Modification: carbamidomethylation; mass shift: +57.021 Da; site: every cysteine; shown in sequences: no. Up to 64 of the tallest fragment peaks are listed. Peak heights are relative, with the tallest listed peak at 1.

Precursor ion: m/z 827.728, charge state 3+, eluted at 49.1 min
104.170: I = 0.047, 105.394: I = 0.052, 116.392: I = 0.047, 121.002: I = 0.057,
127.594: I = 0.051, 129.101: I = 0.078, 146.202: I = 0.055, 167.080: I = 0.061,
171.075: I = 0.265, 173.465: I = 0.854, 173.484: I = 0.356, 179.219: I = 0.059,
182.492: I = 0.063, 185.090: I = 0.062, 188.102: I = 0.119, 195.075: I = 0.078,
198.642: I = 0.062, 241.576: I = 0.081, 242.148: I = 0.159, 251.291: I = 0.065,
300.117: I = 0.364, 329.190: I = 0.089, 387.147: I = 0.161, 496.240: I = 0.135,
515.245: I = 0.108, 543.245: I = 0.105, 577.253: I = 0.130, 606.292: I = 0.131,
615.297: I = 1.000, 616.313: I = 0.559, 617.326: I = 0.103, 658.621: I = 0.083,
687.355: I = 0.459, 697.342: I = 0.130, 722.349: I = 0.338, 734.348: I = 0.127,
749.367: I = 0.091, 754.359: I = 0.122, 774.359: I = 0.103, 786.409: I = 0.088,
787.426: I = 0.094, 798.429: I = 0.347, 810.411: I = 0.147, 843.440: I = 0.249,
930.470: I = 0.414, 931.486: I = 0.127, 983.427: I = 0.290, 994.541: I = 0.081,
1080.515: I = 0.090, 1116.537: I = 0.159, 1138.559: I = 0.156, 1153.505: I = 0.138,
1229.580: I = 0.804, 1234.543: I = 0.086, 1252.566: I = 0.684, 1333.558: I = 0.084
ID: GDTGPAGP(+15.99)KGEP(+15.99)GVP(+15.99)GESGVAGVMGPR (prob. 20%) / GDTGP(+15.99)AGPKGEP(+15.99)GVP(+15.99)GESGVAGVMGPR (prob. 15%)
Observed mass: 2480.162 Da
Explained peaks, taking the likeliest candidate:
104.170: I = 0.047 unknown, 105.394: I = 0.052 unknown, 116.392: I = 0.047 unknown, 121.002: I = 0.057 unknown,
127.594: I = 0.051 unknown, 129.101: I = 0.078 unknown, 146.202: I = 0.055 unknown, 167.080: I = 0.061 unknown,
171.075: I = 0.265 int GP(+15.99), 173.465: I = 0.854 unknown, 173.484: I = 0.356 unknown, 179.219: I = 0.059 unknown,
182.492: I = 0.063 unknown, 185.090: I = 0.062 unknown, 188.102: I = 0.119 unknown, 195.075: I = 0.078 unknown,
198.642: I = 0.062 unknown, 241.576: I = 0.081 unknown, 242.148: I = 0.159 int P(+15.99)K, 251.291: I = 0.065 unknown,
300.117: I = 0.364 int GEP(+15.99), 329.190: I = 0.089 y3+, 387.147: I = 0.161 int P(+15.99)GES, 496.240: I = 0.135 unknown,
515.245: I = 0.108 unknown, 543.245: I = 0.105 unknown, 577.253: I = 0.130 b13++, 606.292: I = 0.131 y13-H2O++,
615.297: I = 1.000 y13++, 616.313: I = 0.559 y6+, 617.326: I = 0.103 unknown, 658.621: I = 0.083 unknown,
687.355: I = 0.459 y7+, 697.342: I = 0.130 unknown, 722.349: I = 0.338 unknown, 734.348: I = 0.127 unknown,
749.367: I = 0.091 unknown, 754.359: I = 0.122 unknown, 774.359: I = 0.103 unknown, 786.409: I = 0.088 y8+,
787.426: I = 0.094 unknown, 798.429: I = 0.347 unknown, 810.411: I = 0.147 unknown, 843.440: I = 0.249 y9+,
930.470: I = 0.414 y10+, 931.486: I = 0.127 unknown, 983.427: I = 0.290 b11+, 994.541: I = 0.081 unknown,
1080.515: I = 0.090 unknown, 1116.537: I = 0.159 y12+, 1138.559: I = 0.156 unknown, 1153.505: I = 0.138 b13+,
1229.580: I = 0.804 y13+, 1234.543: I = 0.086 b14-H2O+, 1252.566: I = 0.684 b14+, 1333.558: I = 0.084 unknown

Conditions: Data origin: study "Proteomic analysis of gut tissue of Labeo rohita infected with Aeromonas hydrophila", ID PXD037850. The analysed material came from Labeo rohita. Sample conditions: material: intestine tissue; treatment: vehicle (PBS injection); time: 48 hours post infection. The peptides come from proteins digested with trypsin. Data were collected with HCD fragmentation on Orbitrap Fusion.